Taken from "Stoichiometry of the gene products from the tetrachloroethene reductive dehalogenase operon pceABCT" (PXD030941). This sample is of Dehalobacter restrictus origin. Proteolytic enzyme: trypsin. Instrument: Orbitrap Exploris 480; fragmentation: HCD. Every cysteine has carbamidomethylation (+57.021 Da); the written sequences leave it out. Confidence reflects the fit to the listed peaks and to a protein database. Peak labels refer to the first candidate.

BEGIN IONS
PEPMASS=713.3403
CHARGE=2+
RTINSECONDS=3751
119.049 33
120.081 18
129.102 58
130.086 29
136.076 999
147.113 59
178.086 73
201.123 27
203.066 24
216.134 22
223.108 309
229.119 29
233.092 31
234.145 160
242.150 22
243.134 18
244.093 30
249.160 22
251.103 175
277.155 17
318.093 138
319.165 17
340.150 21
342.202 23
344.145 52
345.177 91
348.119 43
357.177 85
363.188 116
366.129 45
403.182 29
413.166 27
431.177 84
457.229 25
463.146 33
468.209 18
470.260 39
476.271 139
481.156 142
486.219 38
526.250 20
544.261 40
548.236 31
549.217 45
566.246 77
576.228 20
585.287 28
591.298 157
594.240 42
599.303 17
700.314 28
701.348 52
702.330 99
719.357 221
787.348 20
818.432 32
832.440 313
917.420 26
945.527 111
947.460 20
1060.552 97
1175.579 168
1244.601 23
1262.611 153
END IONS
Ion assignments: 129.102 y1-H2O; 130.086 y1-NH3; 136.076 immonium Y; 147.113 y1; 201.123 int(DL-CO); 203.066 int(SD); 216.134 y2-H2O; 223.108 a2; 229.119 int(DL); 233.092 b2-H2O; 234.145 y2; 242.150 int(LQ); 243.134 int(IE); 244.093 int(QD); 251.103 b2; 318.093 int(SDD); 342.202 int(DLL); 344.145 int(DDL); 345.177 y3-H2O; 348.119 b3-H2O; 357.177 int(LQD); 363.188 y3; 366.129 b3; 431.177 int(SDDL); 457.229 int(DDLL); 463.146 b4-H2O; 470.260 int(DLLQ); 476.271 y4; 481.156 b4; 486.219 int(QDIE); 566.246 a5; 576.228 b5-H2O; 591.298 y5; 594.240 b5; 701.348 y6-H2O; 702.330 y6-NH3; 719.357 y6; 832.440 y7; 945.527 y8; 1060.552 y9; 1175.579 y10; 1244.601 y11-H2O; 1262.611 y11
Candidate sequences: {"YSDDLLQDIESK": "confident"}
Formula: C61H96N14O25
Calculated monoisotopic mass: 1424.6671 Da
Share of listed intensity explained: 89%
Bond coverage: 11 of 11
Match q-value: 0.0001
From protein: ATPase (GQ588_05535, A0A857DIX7)
Protein positions: 120-131
Protein's organism: Dehalobacter restrictus
Measured neutral mass: 1424.666 Da